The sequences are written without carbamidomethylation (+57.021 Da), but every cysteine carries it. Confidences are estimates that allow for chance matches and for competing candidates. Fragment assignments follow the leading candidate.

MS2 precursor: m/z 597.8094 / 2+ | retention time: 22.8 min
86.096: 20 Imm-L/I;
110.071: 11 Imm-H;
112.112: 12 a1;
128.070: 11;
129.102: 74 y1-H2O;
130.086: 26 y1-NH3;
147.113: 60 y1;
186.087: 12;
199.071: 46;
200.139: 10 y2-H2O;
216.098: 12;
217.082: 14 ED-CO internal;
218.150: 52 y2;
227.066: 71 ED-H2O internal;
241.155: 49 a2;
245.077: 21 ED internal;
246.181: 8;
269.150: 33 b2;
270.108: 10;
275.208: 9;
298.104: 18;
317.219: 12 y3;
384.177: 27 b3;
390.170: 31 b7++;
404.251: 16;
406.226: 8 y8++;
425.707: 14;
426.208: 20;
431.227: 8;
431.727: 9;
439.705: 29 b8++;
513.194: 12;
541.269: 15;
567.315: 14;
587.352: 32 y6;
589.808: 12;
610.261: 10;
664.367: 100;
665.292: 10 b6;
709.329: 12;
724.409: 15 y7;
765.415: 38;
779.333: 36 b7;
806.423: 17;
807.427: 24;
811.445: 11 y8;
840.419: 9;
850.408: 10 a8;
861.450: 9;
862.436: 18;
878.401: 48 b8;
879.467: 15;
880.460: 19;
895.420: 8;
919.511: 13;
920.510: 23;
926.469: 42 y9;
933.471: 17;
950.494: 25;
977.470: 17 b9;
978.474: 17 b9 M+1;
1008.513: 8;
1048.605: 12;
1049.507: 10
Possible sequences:
  [Delta:H(2)C(2)]-IEDSHGNVVAK 70%
  anything else 30%

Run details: The sample originates from Prevotella intermedia ATCC 25611 = DSM 20706. Recorded for this sample: strain: ATCC 25611. The peptides result from digestion with trypsin. Measured on Orbitrap Fusion Lumos.